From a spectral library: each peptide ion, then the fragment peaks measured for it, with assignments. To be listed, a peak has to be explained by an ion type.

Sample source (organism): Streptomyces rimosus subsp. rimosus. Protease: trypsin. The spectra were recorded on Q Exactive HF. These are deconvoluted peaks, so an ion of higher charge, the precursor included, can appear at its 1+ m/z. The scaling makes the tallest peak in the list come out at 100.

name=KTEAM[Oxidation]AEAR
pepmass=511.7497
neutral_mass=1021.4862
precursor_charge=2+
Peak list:
84.045|3% imm. E-H2O
84.082|100% imm. K-NH3
101.108|11% a1
102.056|1% imm. E
112.087|3% imm. R-NH3
175.119|10% y1
212.139|3% b2-H2O
213.123|4% b2-NH3
229.130|2% y2-NH3
230.151|3% b2
246.157|16% y2
330.113|1% int. EAM[Oxidation]-H2O
348.125|1% int. EAM[Oxidation]
375.196|1% y3
446.237|5% y4
503.244|4% precursor-NH3++
529.273|5% y5-CH4SO
593.273|3% y5
600.313|9% y6-CH4SO
664.307|8% y6
729.357|23% y7-CH4SO
777.348|1% b7
793.358|11% y7
830.401|43% y8-CH4SO
894.397|18% y8
1022.491|30% precursor
Estimated confidence: almost certain